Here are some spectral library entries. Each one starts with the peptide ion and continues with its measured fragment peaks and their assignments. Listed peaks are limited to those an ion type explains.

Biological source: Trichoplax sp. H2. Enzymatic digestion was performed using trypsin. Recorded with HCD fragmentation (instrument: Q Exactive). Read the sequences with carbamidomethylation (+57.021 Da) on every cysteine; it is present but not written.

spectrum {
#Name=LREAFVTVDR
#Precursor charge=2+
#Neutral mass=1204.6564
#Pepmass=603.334
84.045;10%(E-H2O immonium) 86.097;100%(L/I immonium) 102.055;6%(E immonium) 120.081;14%(F immonium) 158.092;5%(y1-NH3) 175.119;73%(y1) 201.123;5%(VT internal) 253.165;16%(b2-NH3)
270.192;5%(b2) 273.119;5%(y2-NH3) 490.258;4%(y4) 589.327;4%(y5) 716.409;3%(b6) 736.391;3%(y6) 807.433;10%(y7) 817.449;12%(b7)
936.477;10%(y8) 1031.542;16%(b9)
}
Probability correct: 0.99

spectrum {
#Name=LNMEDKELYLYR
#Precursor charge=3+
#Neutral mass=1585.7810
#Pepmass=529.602
84.045;3%(E-H2O immonium) 84.081;6%(K-NH3 immonium) 86.097;100%(L/I immonium) 102.055;2%(E immonium) 104.053;4%(M immonium) 136.076;17%(Y immonium) 175.119;6%(y1) 200.139;3%(a2)
211.108;2%(b2-NH3) 228.134;5%(b2) 338.181;3%(y2) 451.265;4%(y3) 614.328;5%(y4) 727.410;3%(y5) 856.453;2%(y6)
}
Probability correct: 0.99

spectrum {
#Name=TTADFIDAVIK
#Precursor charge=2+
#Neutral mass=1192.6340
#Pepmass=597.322
84.081;3%(K-NH3 immonium) 86.097;100%(L/I immonium) 88.040;1%(D immonium) 120.081;9%(F immonium) 129.102;7%(y1-H2O) 130.087;13%(y1-NH3) 147.113;6%(y1) 175.106;9%(a2)
185.092;9%(b2-H2O) 203.103;12%(b2) 256.130;2%(b3-H2O) 260.197;4%(y2) 545.327;1%(y5) 805.485;2%(y7) 920.508;2%(y8) 991.544;4%(y9)
}
Probability correct: 0.99